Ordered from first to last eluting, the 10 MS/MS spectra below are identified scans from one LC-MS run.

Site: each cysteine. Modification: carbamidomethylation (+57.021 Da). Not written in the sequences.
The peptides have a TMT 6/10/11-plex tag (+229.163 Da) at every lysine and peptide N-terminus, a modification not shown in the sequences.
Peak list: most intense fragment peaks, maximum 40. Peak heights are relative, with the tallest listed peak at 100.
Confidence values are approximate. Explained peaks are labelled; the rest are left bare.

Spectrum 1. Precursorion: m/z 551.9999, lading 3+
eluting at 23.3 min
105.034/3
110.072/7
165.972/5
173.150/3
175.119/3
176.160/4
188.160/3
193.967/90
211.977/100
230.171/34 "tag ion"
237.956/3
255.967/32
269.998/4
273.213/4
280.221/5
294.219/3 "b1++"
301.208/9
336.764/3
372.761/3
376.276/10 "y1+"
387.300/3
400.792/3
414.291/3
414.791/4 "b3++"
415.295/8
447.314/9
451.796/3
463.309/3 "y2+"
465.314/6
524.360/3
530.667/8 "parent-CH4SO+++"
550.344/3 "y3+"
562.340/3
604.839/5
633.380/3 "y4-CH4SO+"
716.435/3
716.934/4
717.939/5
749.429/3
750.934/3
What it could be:
* KLQEM[Oxidation]SSK | 0.90

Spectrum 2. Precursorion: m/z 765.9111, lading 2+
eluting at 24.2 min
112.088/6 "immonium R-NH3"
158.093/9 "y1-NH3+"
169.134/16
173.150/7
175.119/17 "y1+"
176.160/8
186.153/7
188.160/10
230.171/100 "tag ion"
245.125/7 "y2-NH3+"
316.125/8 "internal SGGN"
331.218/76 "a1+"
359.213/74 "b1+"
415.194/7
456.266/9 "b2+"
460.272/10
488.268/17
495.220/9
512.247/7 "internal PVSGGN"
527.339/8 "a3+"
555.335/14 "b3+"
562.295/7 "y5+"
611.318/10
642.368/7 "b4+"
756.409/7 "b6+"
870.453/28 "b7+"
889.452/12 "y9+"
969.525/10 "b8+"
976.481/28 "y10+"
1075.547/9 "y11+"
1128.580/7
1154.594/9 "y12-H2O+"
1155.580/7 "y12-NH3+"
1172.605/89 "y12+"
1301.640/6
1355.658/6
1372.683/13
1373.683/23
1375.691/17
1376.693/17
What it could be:
* EPVSGGNVQATSR | 0.99

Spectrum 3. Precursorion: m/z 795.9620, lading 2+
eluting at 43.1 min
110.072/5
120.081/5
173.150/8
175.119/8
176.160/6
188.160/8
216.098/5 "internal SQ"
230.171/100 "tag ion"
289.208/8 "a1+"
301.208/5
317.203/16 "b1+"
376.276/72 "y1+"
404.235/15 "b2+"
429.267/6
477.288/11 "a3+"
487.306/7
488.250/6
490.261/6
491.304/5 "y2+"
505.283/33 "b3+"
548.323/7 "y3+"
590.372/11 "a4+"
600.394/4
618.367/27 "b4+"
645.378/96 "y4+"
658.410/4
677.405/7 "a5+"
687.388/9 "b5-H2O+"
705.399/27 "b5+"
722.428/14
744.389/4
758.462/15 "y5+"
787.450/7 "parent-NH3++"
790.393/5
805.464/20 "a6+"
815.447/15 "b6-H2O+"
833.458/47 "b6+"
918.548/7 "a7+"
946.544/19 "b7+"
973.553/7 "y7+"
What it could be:
* SSTLSQLPGDK | 0.99

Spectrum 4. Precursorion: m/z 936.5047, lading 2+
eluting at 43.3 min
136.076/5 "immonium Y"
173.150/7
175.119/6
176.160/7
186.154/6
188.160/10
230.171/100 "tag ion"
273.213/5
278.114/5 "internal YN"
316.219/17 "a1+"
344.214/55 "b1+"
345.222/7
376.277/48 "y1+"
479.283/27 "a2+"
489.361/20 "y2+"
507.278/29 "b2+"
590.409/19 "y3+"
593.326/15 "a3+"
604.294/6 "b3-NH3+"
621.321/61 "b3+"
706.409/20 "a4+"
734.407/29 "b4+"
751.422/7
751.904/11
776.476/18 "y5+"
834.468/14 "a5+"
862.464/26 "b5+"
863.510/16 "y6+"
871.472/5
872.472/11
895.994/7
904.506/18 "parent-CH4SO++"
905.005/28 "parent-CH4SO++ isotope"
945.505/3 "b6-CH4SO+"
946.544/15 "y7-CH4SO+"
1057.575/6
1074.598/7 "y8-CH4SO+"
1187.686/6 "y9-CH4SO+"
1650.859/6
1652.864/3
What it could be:
* NYNLQM[Oxidation]SGETLK | 0.99

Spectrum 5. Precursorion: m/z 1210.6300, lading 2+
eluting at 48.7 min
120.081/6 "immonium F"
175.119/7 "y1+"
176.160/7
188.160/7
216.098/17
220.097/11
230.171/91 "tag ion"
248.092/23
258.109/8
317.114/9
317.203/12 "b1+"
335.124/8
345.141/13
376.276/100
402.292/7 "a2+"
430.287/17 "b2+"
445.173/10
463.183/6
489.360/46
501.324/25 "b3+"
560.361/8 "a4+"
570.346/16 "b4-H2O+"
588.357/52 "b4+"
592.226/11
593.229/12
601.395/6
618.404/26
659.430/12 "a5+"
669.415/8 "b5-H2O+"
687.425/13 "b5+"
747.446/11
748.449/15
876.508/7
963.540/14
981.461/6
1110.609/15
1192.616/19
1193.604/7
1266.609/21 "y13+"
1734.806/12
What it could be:
* SLASVPQQNGFSGVSETAGAQR | 0.90

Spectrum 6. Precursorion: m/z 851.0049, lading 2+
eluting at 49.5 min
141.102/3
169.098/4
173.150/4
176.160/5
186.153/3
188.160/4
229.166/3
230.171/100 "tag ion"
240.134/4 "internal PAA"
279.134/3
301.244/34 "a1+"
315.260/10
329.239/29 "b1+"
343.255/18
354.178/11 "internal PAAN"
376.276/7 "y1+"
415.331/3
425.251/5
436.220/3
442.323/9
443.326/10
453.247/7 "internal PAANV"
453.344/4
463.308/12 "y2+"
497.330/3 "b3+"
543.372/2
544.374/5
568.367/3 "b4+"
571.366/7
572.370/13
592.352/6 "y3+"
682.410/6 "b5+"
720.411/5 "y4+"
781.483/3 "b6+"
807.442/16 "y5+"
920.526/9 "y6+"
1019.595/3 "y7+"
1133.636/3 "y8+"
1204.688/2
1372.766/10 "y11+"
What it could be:
* VPAANVLSQESK | 0.99

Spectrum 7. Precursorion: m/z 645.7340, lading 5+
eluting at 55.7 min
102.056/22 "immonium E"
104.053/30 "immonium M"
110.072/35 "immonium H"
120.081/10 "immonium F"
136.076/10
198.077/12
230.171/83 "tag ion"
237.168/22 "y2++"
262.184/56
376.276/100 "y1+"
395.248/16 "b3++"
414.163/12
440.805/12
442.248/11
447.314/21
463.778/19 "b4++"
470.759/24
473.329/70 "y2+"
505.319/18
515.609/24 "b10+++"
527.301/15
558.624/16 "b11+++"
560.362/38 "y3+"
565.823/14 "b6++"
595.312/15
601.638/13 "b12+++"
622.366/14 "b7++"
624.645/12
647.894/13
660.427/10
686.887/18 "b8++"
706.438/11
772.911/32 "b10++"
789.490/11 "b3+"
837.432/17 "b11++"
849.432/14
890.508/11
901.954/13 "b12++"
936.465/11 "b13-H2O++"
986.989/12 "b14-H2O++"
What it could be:
* SKDHFGLEGDEESTMLEDSVSPK | 0.99

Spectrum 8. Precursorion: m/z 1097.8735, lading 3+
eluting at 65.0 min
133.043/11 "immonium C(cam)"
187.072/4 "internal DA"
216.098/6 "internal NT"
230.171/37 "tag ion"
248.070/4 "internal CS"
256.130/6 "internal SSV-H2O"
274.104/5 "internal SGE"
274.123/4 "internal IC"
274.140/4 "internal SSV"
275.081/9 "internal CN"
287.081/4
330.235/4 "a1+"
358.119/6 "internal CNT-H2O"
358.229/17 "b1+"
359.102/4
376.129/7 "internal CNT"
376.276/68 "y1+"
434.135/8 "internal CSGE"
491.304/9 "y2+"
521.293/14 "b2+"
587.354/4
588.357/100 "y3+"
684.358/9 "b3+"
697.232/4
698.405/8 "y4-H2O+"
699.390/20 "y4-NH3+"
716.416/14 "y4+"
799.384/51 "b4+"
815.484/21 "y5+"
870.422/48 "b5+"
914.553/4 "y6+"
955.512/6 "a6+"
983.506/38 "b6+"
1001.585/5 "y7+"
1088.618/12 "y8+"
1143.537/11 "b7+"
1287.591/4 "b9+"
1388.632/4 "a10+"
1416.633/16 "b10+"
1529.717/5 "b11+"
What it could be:
* QYYDAICSGEICNTEGISSVVQPDK | 0.99

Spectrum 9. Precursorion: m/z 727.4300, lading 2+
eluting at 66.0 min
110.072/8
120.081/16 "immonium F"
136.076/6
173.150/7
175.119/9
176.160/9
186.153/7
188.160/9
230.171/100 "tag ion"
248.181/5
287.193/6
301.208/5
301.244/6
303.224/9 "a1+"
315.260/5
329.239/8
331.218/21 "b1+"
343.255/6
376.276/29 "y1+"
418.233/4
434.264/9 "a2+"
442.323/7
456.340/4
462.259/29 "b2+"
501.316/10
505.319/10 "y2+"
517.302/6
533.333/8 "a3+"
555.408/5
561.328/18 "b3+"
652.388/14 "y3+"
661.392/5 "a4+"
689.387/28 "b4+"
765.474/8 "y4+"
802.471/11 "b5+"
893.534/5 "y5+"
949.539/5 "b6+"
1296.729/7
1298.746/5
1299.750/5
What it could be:
* TMVQLFEK | 0.99

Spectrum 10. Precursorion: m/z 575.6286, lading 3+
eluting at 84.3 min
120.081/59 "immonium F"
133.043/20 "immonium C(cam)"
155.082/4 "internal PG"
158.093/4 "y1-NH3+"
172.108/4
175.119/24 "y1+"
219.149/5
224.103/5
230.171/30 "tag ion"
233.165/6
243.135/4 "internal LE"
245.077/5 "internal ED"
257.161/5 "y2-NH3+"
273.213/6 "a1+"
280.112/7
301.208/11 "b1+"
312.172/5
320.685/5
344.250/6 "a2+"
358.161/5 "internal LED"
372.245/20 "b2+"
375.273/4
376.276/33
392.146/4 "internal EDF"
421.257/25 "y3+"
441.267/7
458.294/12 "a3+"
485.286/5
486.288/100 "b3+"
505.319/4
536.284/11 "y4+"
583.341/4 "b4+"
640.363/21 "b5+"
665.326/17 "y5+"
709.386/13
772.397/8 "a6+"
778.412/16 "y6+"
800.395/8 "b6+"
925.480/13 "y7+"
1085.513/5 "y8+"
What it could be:
* AANPGCFLEDFVR | 0.99

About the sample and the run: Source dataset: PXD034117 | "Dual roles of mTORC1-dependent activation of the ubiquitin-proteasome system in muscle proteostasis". Organism of origin: Mus musculus. Proteomics of mouse muscle with chronic mTORC1 stimulation through muscle-specific Tsc1 deletion, with or without PKB/Akt stimulation, compared with controls. The study tests how mTORC1 drives ubiquitin-proteasome system stimulation and muscle atrophy. Conditions of this sample: material: skeletal muscle. Digestion of the proteins employed trypsin. The instrument was Q Exactive HF.